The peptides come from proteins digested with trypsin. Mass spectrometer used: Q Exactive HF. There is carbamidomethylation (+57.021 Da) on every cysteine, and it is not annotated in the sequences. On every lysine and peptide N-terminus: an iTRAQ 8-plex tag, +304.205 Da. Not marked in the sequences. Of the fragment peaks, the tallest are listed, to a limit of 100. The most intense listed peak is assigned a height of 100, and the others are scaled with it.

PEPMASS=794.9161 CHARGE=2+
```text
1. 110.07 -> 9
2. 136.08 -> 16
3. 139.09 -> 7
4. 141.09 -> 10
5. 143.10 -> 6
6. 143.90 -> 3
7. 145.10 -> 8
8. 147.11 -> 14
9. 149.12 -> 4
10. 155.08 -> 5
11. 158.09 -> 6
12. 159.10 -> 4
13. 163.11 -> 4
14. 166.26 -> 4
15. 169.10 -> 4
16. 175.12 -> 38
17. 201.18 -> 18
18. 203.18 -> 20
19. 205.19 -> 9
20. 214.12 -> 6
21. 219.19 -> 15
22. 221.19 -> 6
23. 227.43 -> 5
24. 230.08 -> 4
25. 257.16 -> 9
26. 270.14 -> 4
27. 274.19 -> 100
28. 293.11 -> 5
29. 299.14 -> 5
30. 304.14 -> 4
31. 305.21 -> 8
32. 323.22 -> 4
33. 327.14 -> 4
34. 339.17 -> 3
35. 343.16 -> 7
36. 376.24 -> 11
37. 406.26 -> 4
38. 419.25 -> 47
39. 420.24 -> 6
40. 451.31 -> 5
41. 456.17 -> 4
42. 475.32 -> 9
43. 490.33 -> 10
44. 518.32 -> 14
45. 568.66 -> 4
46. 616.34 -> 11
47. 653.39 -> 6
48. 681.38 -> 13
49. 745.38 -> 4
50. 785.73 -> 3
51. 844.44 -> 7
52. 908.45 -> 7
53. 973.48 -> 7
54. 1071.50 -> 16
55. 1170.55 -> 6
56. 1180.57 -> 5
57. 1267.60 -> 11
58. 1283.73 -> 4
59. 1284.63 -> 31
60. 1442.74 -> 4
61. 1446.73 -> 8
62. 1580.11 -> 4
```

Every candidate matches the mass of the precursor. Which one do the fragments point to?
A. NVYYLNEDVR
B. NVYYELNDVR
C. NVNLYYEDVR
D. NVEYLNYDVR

Answer: B
Compare the matched b and y ions: 9 for A, 11 for B, 5 for C and 5 for D.

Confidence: confident, 99%
Ion assignments:
175.12,y1
274.19,y2
616.34,y5
745.38,y6
908.45,y7
1071.50,y8
1170.55,y9
419.25,b1
518.32,b2
681.38,b3
844.44,b4
973.48,b5
158.09,y1-NH3
257.16,y2-NH3
490.33,a2
653.39,a3
230.08,internal ND
456.17,internal YYE
136.08,imm. Y
305.21,cleaved tag